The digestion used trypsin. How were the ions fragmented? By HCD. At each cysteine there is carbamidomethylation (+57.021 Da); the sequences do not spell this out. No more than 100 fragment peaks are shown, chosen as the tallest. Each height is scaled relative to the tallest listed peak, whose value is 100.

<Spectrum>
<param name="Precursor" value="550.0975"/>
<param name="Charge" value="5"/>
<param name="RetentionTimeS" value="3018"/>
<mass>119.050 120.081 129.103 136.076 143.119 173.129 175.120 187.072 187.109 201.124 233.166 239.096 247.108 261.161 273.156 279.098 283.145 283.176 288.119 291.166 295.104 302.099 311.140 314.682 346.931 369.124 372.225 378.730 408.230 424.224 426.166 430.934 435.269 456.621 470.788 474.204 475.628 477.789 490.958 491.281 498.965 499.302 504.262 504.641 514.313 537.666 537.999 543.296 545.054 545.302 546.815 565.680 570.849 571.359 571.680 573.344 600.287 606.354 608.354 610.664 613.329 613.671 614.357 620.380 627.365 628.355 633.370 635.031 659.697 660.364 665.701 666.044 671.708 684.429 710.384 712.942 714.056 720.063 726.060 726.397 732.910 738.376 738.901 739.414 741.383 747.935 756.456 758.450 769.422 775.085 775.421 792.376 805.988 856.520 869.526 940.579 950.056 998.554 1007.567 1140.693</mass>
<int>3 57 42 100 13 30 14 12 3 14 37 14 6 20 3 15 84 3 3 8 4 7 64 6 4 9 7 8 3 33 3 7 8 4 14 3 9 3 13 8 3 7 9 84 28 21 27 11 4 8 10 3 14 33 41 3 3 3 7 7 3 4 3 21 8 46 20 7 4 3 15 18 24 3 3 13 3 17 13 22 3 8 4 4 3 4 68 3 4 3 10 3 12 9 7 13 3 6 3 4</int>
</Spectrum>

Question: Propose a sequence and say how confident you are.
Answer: YFLFYDGETVSGKVSLALKNPNKR 99%

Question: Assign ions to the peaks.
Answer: 136.076 immonium Y; 504.641 y14+++; 283.145 a2+; 756.456 y6+; 311.140 b2+; 120.081 immonium F; 628.355 y5+; 233.166 int FL-CO; 424.224 b3+; 173.129 int TV-CO; 514.313 y4+; 537.999 y15+++ isotope; 671.708 y19+++; 726.397 y20+++ isotope; 620.380 y11++; 537.666 y15+++; 633.370 y18+++; 261.161 int FL; 279.098 int YD; 570.849 y10++; 201.124 int TV; 470.788 y8++; 175.120 y1+; 726.060 y20+++; 940.579 y8+; 712.942 y13++; 187.072 int GE; 805.988 y15++; 856.520 y16++; 475.628 y13+++; 435.269 y7++; 378.730 y6++; 372.225 int VSGK; 869.526 y7+; 302.099 int DGE; 314.682 y5++; 998.554 y19-NH3++; 1140.693 y10+; 747.935 y14-NH3++; 456.621 y12+++; 739.414 y6-NH3+; 614.357 y17+++; 408.230 int FLF; 426.166 int FYD; 288.119 int GET; 775.085 y21+++; 684.429 y12++; 187.109 int VS; 273.156 int SGK